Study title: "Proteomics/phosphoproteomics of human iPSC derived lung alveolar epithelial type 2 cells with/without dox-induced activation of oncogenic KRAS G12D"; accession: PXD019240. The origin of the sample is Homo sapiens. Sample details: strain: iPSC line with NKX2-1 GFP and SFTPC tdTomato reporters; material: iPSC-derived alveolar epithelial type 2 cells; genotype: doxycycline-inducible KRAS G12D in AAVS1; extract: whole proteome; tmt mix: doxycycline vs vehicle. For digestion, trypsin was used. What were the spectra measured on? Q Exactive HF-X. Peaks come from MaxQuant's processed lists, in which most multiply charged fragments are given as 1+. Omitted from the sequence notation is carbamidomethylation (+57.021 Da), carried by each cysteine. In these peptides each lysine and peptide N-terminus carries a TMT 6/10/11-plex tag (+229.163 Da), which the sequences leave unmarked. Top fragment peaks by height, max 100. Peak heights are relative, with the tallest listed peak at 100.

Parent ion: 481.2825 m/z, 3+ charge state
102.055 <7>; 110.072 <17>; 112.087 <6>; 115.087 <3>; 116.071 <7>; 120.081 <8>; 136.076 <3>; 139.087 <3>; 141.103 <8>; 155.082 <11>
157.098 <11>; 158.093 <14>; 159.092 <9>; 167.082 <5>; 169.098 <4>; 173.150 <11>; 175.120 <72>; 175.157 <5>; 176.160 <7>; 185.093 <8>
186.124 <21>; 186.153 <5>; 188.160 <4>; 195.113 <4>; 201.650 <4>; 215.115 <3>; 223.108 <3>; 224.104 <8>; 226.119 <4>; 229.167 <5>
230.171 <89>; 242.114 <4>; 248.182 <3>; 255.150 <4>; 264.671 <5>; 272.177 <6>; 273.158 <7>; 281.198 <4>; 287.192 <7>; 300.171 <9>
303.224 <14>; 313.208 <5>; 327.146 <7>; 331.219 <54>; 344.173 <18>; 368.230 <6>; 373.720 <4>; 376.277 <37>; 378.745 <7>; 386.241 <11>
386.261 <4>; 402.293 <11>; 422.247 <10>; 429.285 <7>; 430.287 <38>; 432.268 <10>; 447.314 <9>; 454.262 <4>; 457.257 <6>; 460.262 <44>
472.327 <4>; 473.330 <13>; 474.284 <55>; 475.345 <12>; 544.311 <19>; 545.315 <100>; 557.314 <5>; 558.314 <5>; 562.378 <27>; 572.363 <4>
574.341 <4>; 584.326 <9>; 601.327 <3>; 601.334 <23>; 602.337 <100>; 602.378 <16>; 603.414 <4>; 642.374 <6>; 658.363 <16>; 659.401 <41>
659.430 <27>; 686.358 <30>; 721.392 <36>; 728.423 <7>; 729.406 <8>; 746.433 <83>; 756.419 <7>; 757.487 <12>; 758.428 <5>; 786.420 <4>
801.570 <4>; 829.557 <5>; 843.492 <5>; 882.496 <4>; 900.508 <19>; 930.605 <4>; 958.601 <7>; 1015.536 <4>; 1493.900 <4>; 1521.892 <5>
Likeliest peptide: TEPEPPSVK
Reliability: very strong
Other possibilities: none
Elemental formula: C59[13C]8H110N12[15N]2O20
Calculated mass: 1440.8230 Da
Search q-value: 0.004
Protein: DNA polymerase delta subunit 3 (POLD3, Q15054)
Taxon: Homo sapiens
Residues the ladder does not order: none
Ions assigned: 376.277 y1; 475.345 y2; 562.378 y3; 659.430 y4; 378.745 y5++; 331.219 b1; 460.262 b2; 557.314 b3; 686.358 b4; 303.224 a1; 432.268 a2; 658.363 a4; 102.055 Imm-E; 230.171 intact tag